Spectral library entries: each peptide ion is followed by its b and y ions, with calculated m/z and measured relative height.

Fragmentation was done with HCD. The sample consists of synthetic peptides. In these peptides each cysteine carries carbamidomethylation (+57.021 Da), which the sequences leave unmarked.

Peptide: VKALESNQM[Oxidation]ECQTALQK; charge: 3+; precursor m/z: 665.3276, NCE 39
147.113 999 y1
228.171 749 b2
275.171 866 y2
299.208 416 b3
371.708 183 b7^2
388.255 916 y3
412.292 216 b4
424.718 33 y7^2
435.738 83 b8^2
459.293 882 y4
509.255 50 b9^2
541.334 300 b5
560.340 782 y5
628.366 183 b6
688.399 400 y6
742.409 300 b7
848.429 500 y7
870.468 233 b8
977.472 400 y8
1017.503 33 b9
1124.507 83 y9
1146.546 50 b10

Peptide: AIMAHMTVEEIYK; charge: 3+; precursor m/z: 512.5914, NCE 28
147.113 90 y1
185.128 150 b2
310.176 80 y2
423.260 20 y3
552.303 50 y4
575.284 490 y9^2
610.803 160 y10^2
676.323 999 y11^2
681.345 80 y5
732.865 110 y12^2
780.414 70 y6
881.461 150 y7
1012.502 150 y8
1149.561 10 y9

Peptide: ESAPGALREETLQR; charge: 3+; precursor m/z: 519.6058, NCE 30
175.119 20 y1
217.082 20 b2
466.251 30 y7^2
517.309 20 y4
522.793 110 y8^2
558.312 90 y9^2
586.823 529 y10^2
635.349 999 y11^2
670.868 180 y12^2
714.384 70 y13^2
775.394 10 y6

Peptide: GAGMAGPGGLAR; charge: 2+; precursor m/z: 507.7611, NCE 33
129.066 70 b2
175.119 90 y1
186.087 360 b3
246.156 30 y2
285.672 180 y6^2
314.182 70 y7^2
317.128 80 b4
349.701 20 y8^2
388.165 40 b5
415.221 20 y9^2
416.262 40 y4
445.186 20 b6
473.283 70 y5
570.336 509 y6
627.357 999 y7
698.394 949 y8
829.435 50 y9
886.456 100 y10

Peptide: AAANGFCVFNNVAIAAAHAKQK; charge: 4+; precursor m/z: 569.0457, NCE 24
143.081 120 b2
147.113 30 y1
214.119 50 b3
275.171 20 y2
313.191 10 y9^3
328.162 70 b4
341.703 10 y6^2
377.222 20 y7^2
385.183 30 b5
403.266 10 y3
412.741 100 y8^2
445.921 20 y13^3
469.283 150 y9^2
474.303 20 y4
494.944 80 y14^3
504.801 999 y10^2
527.967 30 y15^3
532.251 80 b6
554.335 210 y11^2
581.310 80 y16^3
611.362 290 y5
668.378 529 y13^2
682.399 20 y6
687.355 10 y19^3
692.282 130 b7
711.034 20 y20^3
741.912 679 y14^2
753.437 50 y7
791.350 170 b8
791.447 190 y15^2
824.474 90 y8
871.462 120 y16^2
937.558 30 y9
938.419 40 b9
944.996 10 y17^2
1008.595 60 y10
1052.462 20 b10
1166.505 70 b11

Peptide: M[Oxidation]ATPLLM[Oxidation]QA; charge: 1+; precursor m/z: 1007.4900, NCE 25
218.114 30 y2
219.080 60 b2
320.127 60 b3
365.149 130 y3
478.233 100 y4
530.264 110 b5
643.348 210 b6
688.370 999 y6
789.417 150 y7
790.384 150 b7
918.442 100 b8

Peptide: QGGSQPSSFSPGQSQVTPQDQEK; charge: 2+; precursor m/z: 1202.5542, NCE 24
458.199 200 b5
744.352 999 y6
845.400 500 y7
963.417 200 b10
973.958 599 y18^2
1110.014 100 y21^2
1159.559 200 y10
1441.692 599 y13
1528.724 300 y14
1559.708 100 b16
1660.756 300 b17
1946.909 200 y18

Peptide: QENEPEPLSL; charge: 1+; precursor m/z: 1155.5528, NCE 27
219.134 10 y2
258.108 20 b2
372.151 30 b3
429.271 759 y4
501.194 240 b4
558.313 20 y5
598.247 30 b5
655.366 999 y6
727.289 420 b6
784.409 70 y7
824.342 10 b7
898.452 70 y8
937.426 260 b8
1024.458 130 b9

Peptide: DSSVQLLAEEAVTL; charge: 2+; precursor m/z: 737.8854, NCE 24
132.102 131 y1
233.150 999 y2
332.218 53 y3
389.167 79 b4
517.225 79 b5
532.298 53 y5
630.309 210 b6
661.340 105 y6
732.377 158 y7
743.393 263 b7
814.430 131 b8
845.461 79 y8
943.473 79 b9
958.546 26 y9
1072.516 105 b10
1143.553 237 b11
1242.621 131 b12